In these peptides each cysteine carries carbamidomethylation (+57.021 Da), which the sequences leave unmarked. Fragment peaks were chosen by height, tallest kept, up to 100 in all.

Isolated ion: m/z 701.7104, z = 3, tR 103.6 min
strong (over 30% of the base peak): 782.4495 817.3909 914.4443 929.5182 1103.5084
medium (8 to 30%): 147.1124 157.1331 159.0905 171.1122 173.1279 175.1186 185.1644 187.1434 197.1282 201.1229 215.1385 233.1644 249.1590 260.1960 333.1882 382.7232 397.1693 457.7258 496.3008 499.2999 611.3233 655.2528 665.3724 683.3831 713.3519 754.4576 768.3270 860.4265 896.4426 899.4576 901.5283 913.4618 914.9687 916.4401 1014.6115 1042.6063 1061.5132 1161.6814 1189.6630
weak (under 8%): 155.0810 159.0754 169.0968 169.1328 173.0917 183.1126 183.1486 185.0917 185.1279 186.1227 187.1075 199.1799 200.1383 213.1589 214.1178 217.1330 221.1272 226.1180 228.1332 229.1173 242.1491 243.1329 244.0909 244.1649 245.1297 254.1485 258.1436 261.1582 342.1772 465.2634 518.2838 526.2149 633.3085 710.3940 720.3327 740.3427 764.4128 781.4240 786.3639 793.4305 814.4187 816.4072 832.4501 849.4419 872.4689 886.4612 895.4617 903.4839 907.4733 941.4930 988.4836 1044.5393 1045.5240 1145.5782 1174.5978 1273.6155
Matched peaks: 147.1124 is y(1)+; 260.1960 is y(2)+; 518.2838 is y(4)+; 633.3085 is y(5)+; 720.3327 is y(6)+; 817.3909 is y(7)+; 914.4443 is y(8)+; 457.7258 is y(8)++; 1061.5132 is y(9)+; 1174.5978 is y(10)+; 499.2999 is b(5)+; 683.3831 is b(7)+; 782.4495 is b(8)+; 929.5182 is b(9)+; 465.2634 is b(9)++; 1042.6063 is b(10)+; 1189.6630 is b(11)+; 896.4426 is y(8)-H2O+; 914.9687 is y(17)-NH3++; 665.3724 is b(7)-H2O+; 333.1882 is b(7)-H2O++; 382.7232 is b(8)-H2O++; 913.4618 is b(17)-H2O++; 754.4576 is a(8)+; 901.5283 is a(9)+; 1014.6115 is a(10)+; 1161.6814 is a(11)+; 169.0968 is AP internal; 171.1122 is VA internal; 173.1279 is TV-CO internal; 183.1126 is TV-H2O internal; 185.0917 is PS internal; 187.1075 is SV internal; 201.1229 is TV internal; 215.1385 is Q[+0.9840]L-CO internal; 217.1330 is FP-CO internal; 233.1644 is FI-CO internal; 242.1491 is VAA internal; 243.1329 is Q[+0.9840]L internal; 245.1297 is FP internal; 261.1582 is FI internal; 397.1693 is PPSD internal; 526.2149 is PPSDE internal; 655.2528 is PPSDEQ[+0.9840] internal
Peptide call: RTVAAPSVFIFPPSDEQ[+0.9840]LK (strong)
PTMs: deamidation on Q17; Elemental formula: C97H151N23O29; Calculated mass: 2102.1048 Da; Error: +2.2 ppm; Bond coverage: 12 of 18; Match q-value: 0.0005

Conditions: The sample: organism: Homo sapiens; material: dental calculus (archaeological). Digestion enzyme: trypsin. For these measurements the instrument was Q Exactive Plus and fragmentation was done by HCD.